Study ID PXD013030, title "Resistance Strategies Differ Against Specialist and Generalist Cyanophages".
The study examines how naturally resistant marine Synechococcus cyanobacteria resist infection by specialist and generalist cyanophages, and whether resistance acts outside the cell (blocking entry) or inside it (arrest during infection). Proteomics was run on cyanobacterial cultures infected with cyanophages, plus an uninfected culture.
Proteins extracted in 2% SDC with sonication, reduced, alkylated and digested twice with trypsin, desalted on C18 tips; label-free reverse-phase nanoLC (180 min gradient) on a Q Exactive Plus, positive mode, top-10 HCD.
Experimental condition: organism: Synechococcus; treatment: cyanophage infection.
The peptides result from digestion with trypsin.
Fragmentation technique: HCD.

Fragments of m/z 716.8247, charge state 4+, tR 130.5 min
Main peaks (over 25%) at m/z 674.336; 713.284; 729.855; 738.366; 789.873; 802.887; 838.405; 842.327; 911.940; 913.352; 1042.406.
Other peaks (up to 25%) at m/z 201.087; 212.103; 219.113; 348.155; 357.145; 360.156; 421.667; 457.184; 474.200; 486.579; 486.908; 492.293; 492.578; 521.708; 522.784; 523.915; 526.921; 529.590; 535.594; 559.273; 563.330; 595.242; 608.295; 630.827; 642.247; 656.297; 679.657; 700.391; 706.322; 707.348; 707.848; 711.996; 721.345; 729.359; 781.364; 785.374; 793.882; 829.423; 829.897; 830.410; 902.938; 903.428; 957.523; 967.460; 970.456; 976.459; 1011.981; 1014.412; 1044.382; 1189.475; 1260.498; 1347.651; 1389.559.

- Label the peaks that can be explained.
    492.293 y4
  563.330 y5
  700.391 y6
  829.423 y7
  957.523 y8
  522.784 y9²⁺
  674.336 y12²⁺
  738.366 y13²⁺
  492.578 y13³⁺
  802.887 y14²⁺
  535.594 y14³⁺
  838.405 y15²⁺
  559.273 y15³⁺
  911.940 y16²⁺
  608.295 y16³⁺
  976.459 y17²⁺
  1011.981 y18²⁺
  642.247 b6
  713.284 b7
  357.145 b7²⁺
  842.327 b8
  421.667 b8²⁺
  457.184 b9²⁺
  1042.406 b10
  521.708 b10²⁺
  1189.475 b11
  595.242 b11²⁺
  1389.559 b13
  729.359 y13-H2O²⁺
  729.855 y13-NH3²⁺
  793.882 y14-H2O²⁺
  829.897 y15-NH3²⁺
  902.938 y16-H2O²⁺
  903.428 y16-NH3²⁺
  967.460 y17-H2O²⁺
  1014.412 a10
  201.087 int. AE
  219.113 int. FA
  348.155 int. AEF

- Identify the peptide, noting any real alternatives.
  (-17.03)-QDRDSGAEAEFAEQSSESKEHAGLFR
Conf.: 0.99
Also possible: none close

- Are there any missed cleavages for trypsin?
  No cut occurred after R3 and K19, so the count is 2.

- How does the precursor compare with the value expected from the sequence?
  The computed m/z is 716.8234; the error is therefore +1.8 ppm.

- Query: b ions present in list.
  b6, b7, b8, b9, b10, b11 and b13.